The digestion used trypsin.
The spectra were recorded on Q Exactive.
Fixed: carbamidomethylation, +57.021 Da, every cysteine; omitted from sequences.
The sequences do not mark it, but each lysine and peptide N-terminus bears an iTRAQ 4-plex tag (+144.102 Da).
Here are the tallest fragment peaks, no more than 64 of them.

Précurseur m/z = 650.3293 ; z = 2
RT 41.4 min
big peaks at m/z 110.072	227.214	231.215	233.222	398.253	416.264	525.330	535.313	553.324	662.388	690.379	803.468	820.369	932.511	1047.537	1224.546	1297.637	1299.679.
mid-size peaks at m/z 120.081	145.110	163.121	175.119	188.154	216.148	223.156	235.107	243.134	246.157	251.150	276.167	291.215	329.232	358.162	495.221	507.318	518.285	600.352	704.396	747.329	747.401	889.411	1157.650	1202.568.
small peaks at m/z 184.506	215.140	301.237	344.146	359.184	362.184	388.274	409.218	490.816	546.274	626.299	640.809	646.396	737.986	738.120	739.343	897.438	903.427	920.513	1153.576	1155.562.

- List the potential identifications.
  AISHHLEDFS
Match probability: 0.99

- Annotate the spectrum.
  110.072 → immonium H
690.379 → b5
1047.537 → b8
553.324 → b4
525.330 → a4
662.388 → a5
535.313 → b4-18
416.264 → b3
398.253 → b3-18
932.511 → b7
803.468 → b6
216.148 → b1
329.232 → b2
120.081 → immonium F
251.150 → int(HL)
145.110 → whole tag
495.221 → int(HLED)
235.107 → y2-18
188.154 → a1
223.156 → int(HL-28)
358.162 → int(LED)
243.134 → int(LE)
747.329 → y6
301.237 → a2
215.140 → int(LE-28)
388.274 → a3

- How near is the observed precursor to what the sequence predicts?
  A theoretical m/z of 650.3261 puts the error at +4.9 ppm.

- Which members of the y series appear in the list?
  y6.